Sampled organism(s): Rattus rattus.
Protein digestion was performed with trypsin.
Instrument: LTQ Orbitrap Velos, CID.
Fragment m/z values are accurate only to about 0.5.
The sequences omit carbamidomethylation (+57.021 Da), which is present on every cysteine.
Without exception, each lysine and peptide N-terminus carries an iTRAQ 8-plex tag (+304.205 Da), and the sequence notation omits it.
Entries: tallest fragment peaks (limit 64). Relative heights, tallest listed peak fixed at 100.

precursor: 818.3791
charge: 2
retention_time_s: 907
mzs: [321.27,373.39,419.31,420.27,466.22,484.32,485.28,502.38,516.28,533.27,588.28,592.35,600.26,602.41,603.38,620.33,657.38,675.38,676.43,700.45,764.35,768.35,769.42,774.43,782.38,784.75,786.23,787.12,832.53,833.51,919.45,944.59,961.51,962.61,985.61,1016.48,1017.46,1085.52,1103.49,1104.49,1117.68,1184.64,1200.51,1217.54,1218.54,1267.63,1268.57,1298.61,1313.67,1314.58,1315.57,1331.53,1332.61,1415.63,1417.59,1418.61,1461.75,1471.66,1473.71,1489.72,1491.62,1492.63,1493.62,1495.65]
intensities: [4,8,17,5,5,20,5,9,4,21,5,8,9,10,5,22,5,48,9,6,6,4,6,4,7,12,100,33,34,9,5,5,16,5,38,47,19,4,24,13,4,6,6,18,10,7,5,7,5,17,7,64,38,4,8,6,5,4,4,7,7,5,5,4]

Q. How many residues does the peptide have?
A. Its length is 11 residues.

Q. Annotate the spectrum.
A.
mz,ion
588.28,y4
675.38,y5
919.45,y7
1016.48,y8
1103.49,y9
1217.54,y10
419.31,b1
533.27,b2
620.33,b3
832.53,b5
961.51,b6
1298.61,b9
1461.75,b10
321.27,y2-NH3
484.32,y3-NH3
657.38,y5-H2O
1085.52,y9-H2O
1200.51,y10-NH3
600.26,y10-H2O++
516.28,b2-NH3
602.41,b3-H2O
700.45,b4-NH3
944.59,b6-NH3
1117.68,b8-H2O
592.35,a3
420.27,b1 isotope
485.28,y3-NH3 isotope
676.43,y5 isotope
833.51,b5 isotope
962.61,b6 isotope
1017.46,y8 isotope
1104.49,y9 isotope
1218.54,y10 isotope

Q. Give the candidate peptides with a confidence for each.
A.
- NNSPDESSYYR: 0.99